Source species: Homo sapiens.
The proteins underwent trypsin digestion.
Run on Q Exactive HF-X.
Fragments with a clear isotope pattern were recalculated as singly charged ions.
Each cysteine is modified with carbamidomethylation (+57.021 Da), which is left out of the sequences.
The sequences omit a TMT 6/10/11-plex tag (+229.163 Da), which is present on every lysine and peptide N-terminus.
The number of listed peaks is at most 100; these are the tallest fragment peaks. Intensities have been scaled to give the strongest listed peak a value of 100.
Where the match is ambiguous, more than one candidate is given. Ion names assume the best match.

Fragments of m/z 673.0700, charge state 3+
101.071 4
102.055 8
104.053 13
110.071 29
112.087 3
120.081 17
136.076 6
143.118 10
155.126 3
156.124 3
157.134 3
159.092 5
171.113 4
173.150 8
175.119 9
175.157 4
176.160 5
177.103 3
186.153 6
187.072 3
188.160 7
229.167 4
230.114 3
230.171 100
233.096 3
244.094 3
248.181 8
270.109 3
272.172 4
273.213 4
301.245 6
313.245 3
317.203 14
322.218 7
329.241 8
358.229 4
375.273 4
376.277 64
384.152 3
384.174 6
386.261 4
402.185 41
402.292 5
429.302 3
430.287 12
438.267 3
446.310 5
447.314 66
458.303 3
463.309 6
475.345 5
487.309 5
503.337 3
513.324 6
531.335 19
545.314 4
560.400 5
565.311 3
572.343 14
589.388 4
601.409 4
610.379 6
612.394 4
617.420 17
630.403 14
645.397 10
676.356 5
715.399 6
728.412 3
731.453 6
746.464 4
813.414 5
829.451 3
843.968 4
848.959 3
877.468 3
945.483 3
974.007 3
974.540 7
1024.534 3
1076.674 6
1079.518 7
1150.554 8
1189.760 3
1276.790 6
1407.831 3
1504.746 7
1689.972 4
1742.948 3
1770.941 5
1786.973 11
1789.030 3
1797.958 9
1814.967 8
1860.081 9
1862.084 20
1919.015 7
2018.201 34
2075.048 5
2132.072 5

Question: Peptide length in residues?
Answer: Its length is 12 residues.

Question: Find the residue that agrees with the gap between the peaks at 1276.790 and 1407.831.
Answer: Observed 131.041, residue mass 131.040, matched to methionine (M).

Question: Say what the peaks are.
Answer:
376.277 → y(1)
463.309 → y(2)
610.379 → y(3)
565.311 → y(8)++
329.241 → b(1)
430.287 → b(2)
531.335 → b(3)
1076.674 → b(6)
1189.760 → b(7)
1276.790 → b(8)
1407.831 → b(9)
513.324 → b(3)-H2O
301.245 → a(1)
402.292 → a(2)
503.337 → a(3)
104.053 → imm. M
120.081 → imm. F
230.171 → intact tag

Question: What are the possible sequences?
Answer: VTTKTSLSMFSK
ID confidence: 99%
Lower-ranked matches: nothing close

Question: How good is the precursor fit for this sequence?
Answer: We calculate m/z 673.0705, so the error is -0.8 ppm.

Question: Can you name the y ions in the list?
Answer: y1, y2, y3 and y8.

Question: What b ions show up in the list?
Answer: b1, b2, b3, b6, b7, b8 and b9.

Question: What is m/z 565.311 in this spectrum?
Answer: Assignment for m/z 565.311: y(8)++, i.e. the last 8 residues (TSLSMFSK), charge 2+.